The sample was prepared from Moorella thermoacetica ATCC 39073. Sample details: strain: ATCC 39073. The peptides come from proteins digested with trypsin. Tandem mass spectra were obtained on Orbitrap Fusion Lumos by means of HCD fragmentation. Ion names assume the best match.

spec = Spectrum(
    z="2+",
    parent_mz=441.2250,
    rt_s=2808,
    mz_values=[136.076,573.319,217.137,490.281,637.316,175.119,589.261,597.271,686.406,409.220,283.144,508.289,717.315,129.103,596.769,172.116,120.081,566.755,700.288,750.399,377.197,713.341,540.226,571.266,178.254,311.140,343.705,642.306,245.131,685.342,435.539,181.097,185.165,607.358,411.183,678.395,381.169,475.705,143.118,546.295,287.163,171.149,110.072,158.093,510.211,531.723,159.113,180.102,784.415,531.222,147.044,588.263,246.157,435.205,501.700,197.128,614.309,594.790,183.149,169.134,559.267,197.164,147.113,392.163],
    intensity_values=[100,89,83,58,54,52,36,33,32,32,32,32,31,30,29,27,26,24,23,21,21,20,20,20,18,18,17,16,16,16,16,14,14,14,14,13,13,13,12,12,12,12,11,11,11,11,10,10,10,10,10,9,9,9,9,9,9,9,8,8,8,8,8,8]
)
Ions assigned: 175.119 y1 +R; 246.157 y2 +A; 377.197 y3 +M; 490.281 y4 +L; 637.316 y5 +M[+15.9949]; 750.399 y6 +L; 245.131 b2 +ML; 392.163 b3 +M[+15.9949]; 158.093 y1-NH3; 573.319 y5-CH4SO; 686.406 y6-CH4SO; 217.137 a2
Leading candidate: MLM[+15.9949]LMAR
Confidence: 99%
Monoisotopic mass: 880.4333 Da
Mass error: +2.4 ppm
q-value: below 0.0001
Neutral mass: 880.435 Da
Residues whose order the peaks leave open: none
Likely co-fragmented peptide: RGPEMAAVVFSR [z=3] - 409.220 y3; 508.289 y4; 571.266 b5; 607.358 y5; 642.306 b6; 678.395 y6; 713.341 b7